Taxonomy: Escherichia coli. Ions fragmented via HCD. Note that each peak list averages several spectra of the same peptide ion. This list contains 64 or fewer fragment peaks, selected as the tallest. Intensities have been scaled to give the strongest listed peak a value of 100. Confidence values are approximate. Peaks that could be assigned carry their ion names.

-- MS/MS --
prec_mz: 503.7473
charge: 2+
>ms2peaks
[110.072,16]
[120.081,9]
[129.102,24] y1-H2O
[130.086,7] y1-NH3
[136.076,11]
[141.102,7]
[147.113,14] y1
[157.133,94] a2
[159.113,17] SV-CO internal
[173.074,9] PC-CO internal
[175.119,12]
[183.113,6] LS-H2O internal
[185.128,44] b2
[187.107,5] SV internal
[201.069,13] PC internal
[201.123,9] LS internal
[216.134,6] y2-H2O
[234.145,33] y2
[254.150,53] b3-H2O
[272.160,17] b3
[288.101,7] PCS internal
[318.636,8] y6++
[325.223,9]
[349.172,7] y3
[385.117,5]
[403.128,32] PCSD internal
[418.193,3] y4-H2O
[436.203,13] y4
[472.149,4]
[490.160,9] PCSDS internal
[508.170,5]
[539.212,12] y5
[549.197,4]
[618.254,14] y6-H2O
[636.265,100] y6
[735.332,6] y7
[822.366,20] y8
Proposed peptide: ALSVPCSDSK
P(correct): 99%
Mods: none | Protein's organism: Escherichia coli